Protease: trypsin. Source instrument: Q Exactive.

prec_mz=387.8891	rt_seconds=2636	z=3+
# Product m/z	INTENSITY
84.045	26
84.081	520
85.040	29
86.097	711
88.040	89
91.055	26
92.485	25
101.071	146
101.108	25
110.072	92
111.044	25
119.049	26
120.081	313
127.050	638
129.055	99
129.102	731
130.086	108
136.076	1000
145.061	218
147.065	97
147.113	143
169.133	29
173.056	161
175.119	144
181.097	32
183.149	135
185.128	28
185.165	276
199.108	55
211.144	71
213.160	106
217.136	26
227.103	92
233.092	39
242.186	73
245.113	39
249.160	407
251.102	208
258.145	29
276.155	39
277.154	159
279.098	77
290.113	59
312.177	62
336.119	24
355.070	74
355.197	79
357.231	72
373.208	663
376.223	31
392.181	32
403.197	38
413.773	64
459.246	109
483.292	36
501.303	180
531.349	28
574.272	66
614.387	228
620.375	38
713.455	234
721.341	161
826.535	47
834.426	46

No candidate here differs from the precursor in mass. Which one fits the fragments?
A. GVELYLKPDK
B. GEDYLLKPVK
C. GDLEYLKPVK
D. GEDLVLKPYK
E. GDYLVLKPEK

The answer is E. The b and y ions that match come to 1 for A, 1 for B, 2 for C, 1 for D and 11 for E.

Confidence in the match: 99%
Annotated peaks: 84.045 = immonium E-H2O, 84.081 = immonium K-NH3, 86.097 = immonium L/I, 88.040 = immonium D, 101.108 = immonium K, 129.102 = y1-H2O, 130.086 = y1-NH3, 136.076 = immonium Y, 145.061 = a2, 147.113 = y1, 173.056 = b2, 185.165 = internal LV-CO, 199.108 = internal PE-CO, 213.160 = internal LV, 227.103 = internal PE, 242.186 = internal LK, 249.160 = internal YL-CO, 251.102 = internal DY-CO, 258.145 = y2-H2O, 276.155 = y2, 277.154 = internal YL, 279.098 = internal DY, 336.119 = b3, 355.197 = y3-H2O, 357.231 = y6^2, 373.208 = y3, 376.223 = internal YLV, 392.181 = internal DYL, 413.773 = y7^2, 483.292 = y4-H2O, 501.303 = y4, 614.387 = y5, 713.455 = y6, 826.535 = y7